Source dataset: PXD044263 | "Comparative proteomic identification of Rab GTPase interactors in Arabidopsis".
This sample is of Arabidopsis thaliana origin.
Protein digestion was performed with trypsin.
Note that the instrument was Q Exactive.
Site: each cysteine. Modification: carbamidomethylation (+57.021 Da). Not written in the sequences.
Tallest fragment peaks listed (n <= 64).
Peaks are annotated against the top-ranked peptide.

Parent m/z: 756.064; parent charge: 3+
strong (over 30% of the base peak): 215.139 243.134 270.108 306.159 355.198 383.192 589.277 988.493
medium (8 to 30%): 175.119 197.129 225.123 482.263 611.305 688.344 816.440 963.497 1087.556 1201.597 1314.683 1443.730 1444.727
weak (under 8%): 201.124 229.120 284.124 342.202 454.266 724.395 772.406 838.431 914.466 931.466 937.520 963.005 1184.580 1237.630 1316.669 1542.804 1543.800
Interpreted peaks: 175.119 y1 +R; 306.159 y2 +M; 589.277 y5 +PAD; 688.344 y6 +V; 816.440 y7 +K; 931.466 y8 +D; 988.493 y9 +G; 1087.556 y10 +V; 1201.597 y11 +N; 1314.683 y12 +L; 1443.730 y13 +E; 1542.804 y14 +V; 914.466 y17 2+ +GDI; 243.134 b2 +EL; 342.202 b3 +V; 611.305 b6 +PGD; 724.395 b7 +I; 1184.580 y11-NH3; 225.123 b2-H2O; 215.139 a2; 197.129 internal-VP; 201.124 internal-DI-CO; 229.120 internal-DI; 270.108 internal-PGD; 284.124 internal-PAD; 383.192 internal-PGDI; 482.263 internal-PGDIV; 1444.727 y13 iso1
Peptide matches:
  ELVPGDIVELNVGDKVPADMR (99%)
Calculated monoisotopic mass: 2265.1675 Da
Intensity explained: 90%
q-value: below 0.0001